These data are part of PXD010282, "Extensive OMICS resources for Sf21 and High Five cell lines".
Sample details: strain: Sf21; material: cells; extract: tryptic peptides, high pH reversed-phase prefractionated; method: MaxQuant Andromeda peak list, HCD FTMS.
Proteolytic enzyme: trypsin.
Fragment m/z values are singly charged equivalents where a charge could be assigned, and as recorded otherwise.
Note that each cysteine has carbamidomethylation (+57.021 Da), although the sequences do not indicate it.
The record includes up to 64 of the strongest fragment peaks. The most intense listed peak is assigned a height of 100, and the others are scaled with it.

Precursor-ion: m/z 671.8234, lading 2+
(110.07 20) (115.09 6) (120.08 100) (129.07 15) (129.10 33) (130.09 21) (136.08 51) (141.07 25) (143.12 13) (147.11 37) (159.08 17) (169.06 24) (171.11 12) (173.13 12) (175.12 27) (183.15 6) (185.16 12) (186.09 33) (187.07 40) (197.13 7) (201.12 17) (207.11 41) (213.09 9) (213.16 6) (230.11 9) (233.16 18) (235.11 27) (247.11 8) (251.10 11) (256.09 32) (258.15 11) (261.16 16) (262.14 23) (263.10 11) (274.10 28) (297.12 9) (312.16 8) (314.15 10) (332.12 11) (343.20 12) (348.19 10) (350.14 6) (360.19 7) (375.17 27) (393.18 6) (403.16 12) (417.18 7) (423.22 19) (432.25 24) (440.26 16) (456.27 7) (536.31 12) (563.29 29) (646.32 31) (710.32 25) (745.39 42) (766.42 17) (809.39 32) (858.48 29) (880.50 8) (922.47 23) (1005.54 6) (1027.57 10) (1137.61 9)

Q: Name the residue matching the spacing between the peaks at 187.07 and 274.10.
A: A difference of 87.03 is observed; it matches serine (S), residue mass 87.03.

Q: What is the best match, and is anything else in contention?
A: ADSFLVM[+15.9949]MGLDK
Confidence: high, 95%

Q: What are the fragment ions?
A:
- 120.08: immonium F
- 129.10: y1-H2O
- 130.09: y1-NH3
- 147.11: y1
- 159.08: a2
- 169.06: b2-H2O
- 187.07: b2
- 256.09: b3-H2O
- 262.14: y2
- 274.10: b3
- 332.12: int(DSF-H2O)
- 348.19: int(SFL)
- 350.14: int(DSF)
- 360.19: int(LVM[+15.9949])
- 403.16: b4-H2O
- 417.18: int(MGLD)
- 432.25: y4
- 563.29: y5
- 646.32: y6-CH4SO
- 710.32: y6
- 745.39: y7-CH4SO
- 809.39: y7
- 858.48: y8-CH4SO
- 922.47: y8
- 1005.54: y9-CH4SO

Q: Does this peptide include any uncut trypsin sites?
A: Missed sites: 0.

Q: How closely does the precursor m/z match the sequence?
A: Theory gives m/z 671.8227; the error is then +1.0 ppm.

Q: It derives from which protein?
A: SFRICE_000875 (SFRICE_000875, A0A2H1VWQ8, Spodoptera frugiperda), residues 938 to 949; number of other genes with the same peptide: 2.